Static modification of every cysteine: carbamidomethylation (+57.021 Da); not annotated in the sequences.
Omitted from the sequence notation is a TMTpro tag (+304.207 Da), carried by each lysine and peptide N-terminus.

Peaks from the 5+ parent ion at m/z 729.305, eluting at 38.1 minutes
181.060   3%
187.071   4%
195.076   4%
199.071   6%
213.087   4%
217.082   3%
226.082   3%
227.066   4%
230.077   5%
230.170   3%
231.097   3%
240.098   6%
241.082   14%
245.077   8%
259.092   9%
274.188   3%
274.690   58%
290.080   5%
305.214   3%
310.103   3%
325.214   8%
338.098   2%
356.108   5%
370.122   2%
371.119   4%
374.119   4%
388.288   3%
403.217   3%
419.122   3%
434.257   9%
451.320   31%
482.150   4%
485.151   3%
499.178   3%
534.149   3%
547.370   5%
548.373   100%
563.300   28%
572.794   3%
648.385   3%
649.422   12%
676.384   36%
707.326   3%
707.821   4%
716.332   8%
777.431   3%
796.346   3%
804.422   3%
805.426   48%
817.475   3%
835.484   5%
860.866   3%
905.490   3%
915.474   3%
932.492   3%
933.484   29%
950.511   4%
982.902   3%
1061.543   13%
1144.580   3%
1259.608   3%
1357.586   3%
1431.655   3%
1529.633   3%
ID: EELEQQT[Phospho]DGDCEEDEEEENDGETPK [near certain, 99%]
PTMs: phosphorylation on T7 | Elemental formula: C130[13C]14H223N32[15N]4O69PS | Theoretical neutral mass: 3641.4857 Da | Cleavages seen: 13 of 24 | Source protein: Translocation protein SEC62 (SEC62, Q99442) | Observed mass: 3641.489 Da
Matched peaks:
181.060   3% [none]
187.071   4% [internal GE]
195.076   4% [none]
199.071   6% [none]
213.087   4% [internal ET-H2O]
217.082   3% [internal ED-CO]
226.082   3% [none]
227.066   4% [internal ED-H2O]
230.077   5% [internal ND]
230.170   3% [none]
231.097   3% [internal ET]
240.098   6% [none]
241.082   14% [internal EE-H2O]
245.077   8% [internal ED]
259.092   9% [internal EE]
274.188   3% [none]
274.690   58% [y2++]
290.080   5% [internal CE]
305.214   3% [tag ion]
310.103   3% [none]
325.214   8% [y3++]
338.098   2% [none]
356.108   5% [internal EED-H2O]
370.122   2% [none]
371.119   4% [none]
374.119   4% [internal EED]
388.288   3% [none]
403.217   3% [none]
419.122   3% [internal CEE]
434.257   9% [b1+]
451.320   31% [y1+]
482.150   4% [none]
485.151   3% [none]
499.178   3% [none]
534.149   3% [internal DCEE]
547.370   5% [none]
548.373   100% [y2+]
563.300   28% [b2+]
572.794   3% [none]
648.385   3% [a3+]
649.422   12% [y3+]
676.384   36% [b3+]
707.326   3% [none]
707.821   4% [none]
716.332   8% [none]
777.431   3% [a4+]
796.346   3% [none]
804.422   3% [none]
805.426   48% [b4+]
817.475   3% [y5-H2O+]
835.484   5% [y5+]
860.866   3% [none]
905.490   3% [a5+]
915.474   3% [b5-H2O+]
932.492   3% [y6-H2O+]
933.484   29% [b5+]
950.511   4% [y6+]
982.902   3% [none]
1061.543   13% [b6+]
1144.580   3% [b7-H3PO4+]
1259.608   3% [b8-H3PO4+]
1357.586   3% [b8+]
1431.655   3% [b10-H3PO4+]
1529.633   3% [b10+]

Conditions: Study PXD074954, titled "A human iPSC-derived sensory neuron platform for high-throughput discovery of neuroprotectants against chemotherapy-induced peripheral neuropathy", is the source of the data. Sample: Homo sapiens. Conditions of this sample: run type: fraction series; extract: Fe-NTA phosphopeptide enrichment; fraction: 5. Proteins were cut into peptides with trypsin. Instrument: Orbitrap Ascend (fragmentation by HCD).